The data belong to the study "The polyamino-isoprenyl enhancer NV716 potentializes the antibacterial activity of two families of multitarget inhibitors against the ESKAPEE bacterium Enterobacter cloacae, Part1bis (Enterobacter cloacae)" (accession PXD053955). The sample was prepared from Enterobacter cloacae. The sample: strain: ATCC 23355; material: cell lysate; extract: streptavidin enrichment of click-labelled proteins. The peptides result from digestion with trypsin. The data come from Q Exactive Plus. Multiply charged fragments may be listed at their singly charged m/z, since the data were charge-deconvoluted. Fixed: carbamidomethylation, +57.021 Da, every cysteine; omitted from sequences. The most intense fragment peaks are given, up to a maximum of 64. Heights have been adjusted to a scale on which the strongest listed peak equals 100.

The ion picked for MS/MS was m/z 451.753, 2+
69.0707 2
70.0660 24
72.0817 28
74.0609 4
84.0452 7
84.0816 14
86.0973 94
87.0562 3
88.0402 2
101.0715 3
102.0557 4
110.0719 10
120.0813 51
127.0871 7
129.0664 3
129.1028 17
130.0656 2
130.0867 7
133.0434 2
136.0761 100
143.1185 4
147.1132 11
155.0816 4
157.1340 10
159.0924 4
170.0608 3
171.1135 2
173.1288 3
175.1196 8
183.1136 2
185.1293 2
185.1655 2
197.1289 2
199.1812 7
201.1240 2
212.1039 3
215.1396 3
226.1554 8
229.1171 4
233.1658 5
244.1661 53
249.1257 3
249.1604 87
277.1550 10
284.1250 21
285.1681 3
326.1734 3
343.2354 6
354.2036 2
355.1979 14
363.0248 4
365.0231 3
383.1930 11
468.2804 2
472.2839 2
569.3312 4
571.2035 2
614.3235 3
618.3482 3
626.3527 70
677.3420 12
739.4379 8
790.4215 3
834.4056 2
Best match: YIGPEVPK (55%); YLGPEVPK (45%)
I/L variants: identical fragment masses.
Precursor neutral mass: 901.491 Da
Explained peaks, taking the likeliest candidate:
147.1132 y1+
244.1661 y2+
343.2354 y3+
569.3312 y5+
285.1681 y5++
626.3527 y6+
739.4379 y7+
277.1550 b2+
129.1028 y1-H2O+
130.0867 y1-NH3+
226.1554 y2-H2O+
249.1604 a2+
127.0871 internal GP-CO
143.1185 internal IG-CO
155.0816 internal GP
171.1135 internal IG
197.1289 internal VP
201.1240 internal EV-CO
229.1171 internal EV
284.1250 internal GPE
326.1734 internal PEV
383.1930 internal GPEV
70.0660 immonium P
72.0817 immonium V
84.0452 immonium E-H2O
84.0816 immonium K-NH3
86.0973 immonium L/I
102.0557 immonium E
136.0761 immonium Y